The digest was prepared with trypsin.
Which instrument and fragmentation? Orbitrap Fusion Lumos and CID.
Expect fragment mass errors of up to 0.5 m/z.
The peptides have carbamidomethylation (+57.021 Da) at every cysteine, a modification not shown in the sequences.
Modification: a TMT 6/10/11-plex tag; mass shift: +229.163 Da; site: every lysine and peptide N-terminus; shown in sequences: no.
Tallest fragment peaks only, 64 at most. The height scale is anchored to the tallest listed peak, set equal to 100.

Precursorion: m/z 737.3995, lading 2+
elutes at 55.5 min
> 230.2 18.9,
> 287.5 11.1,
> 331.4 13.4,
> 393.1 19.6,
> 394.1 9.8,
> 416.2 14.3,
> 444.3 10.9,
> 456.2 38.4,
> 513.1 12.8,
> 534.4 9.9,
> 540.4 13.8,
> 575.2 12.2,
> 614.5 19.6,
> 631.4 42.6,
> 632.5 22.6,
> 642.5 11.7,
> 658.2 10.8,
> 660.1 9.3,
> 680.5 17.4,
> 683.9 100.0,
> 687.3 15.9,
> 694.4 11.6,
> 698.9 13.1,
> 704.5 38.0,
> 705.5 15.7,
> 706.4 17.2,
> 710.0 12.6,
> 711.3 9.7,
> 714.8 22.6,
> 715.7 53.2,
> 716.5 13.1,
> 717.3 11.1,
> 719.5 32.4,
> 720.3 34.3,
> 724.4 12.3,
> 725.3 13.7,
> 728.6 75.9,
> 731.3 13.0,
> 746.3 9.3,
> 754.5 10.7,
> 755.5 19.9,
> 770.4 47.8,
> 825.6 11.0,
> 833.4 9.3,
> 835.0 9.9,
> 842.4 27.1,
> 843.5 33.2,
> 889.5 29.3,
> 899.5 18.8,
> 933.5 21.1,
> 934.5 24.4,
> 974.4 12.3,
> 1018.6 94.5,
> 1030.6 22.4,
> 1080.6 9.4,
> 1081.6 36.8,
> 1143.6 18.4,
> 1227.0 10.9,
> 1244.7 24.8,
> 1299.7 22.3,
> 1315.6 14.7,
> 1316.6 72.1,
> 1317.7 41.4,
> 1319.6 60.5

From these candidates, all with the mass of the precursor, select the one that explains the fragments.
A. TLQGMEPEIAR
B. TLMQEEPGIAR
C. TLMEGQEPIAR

Candidate C, TLMEGQEPIAR. Count the b and y ions that match: 7 for A, 10 for B and 12 for C.

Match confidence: 99%
Peak labels: 331.4: b1 | 444.3: b2 | 456.2: y4 | 704.5: b4 | 705.5: b4 M+1 | 728.6: prec-H2O^2 | 770.4: y7 | 889.5: b6 | 899.5: y8 | 1018.6: b7 | 1030.6: y9 | 1143.6: y10 | 1299.7: b10